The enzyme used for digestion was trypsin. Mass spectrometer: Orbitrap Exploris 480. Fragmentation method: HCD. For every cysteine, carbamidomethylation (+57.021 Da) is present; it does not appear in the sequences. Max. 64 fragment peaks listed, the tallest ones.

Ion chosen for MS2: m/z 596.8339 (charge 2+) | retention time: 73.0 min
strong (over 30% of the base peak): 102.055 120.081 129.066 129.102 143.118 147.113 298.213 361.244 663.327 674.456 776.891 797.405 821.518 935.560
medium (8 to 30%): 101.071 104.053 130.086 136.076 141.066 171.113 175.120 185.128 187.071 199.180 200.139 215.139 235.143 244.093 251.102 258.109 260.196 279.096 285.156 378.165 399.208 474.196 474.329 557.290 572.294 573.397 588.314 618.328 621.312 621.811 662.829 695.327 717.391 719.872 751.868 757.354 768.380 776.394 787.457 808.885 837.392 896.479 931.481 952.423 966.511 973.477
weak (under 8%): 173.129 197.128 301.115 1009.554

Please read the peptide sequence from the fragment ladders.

Precursor m/z 596.8339, charge 2+, neutral mass 1191.653 Da.

y ladder, starting at 19.018 for water plus a proton, read from the C-terminus:
y1 147.113: +128.095 = K
y2 260.196: +113.083 = L/I
y3 361.244: +101.048 = T
y4 474.329: +113.085 = L/I
y5 573.397: +99.068 = V
y7 821.518: +248.121 = a gap that could be F + T
y8 935.560: +114.042 = N
MH+ - last y ion: 257.10 = a gap that could be A + W, or C(+57.02) + P, or E + Q

b series | from N-terminus | start H+ (1.007):
b ion 129.066: +128.059 = a gap that could be Q, or A + G
b ion 258.109: +129.043 = E

Result: [128.059]EN[248.121]VLTLK, incomplete where a mass is shown. Each L may be isoleucine.

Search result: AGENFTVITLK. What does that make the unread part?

AG weighs 128.059, for the gap of 128.059.
FT weighs 248.116, for the gap of 248.121.
Its calculated mass is 1191.650 Da, and the precursor gives 1191.653.

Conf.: 0.99
Fragment matches: immonium F (120.081), y1-H2O+ (129.102), y1+ (147.113), y7+ (821.518), immonium E (102.055), b2+ (129.066), y3+ (361.244), y8+ (935.560), y5+ (573.397), y4+ (474.329), a2+ (101.071), y2+ (260.196), y1-NH3+ (130.086), b3+ (258.109), prec-NH3++ (588.314), GEN internal (301.115)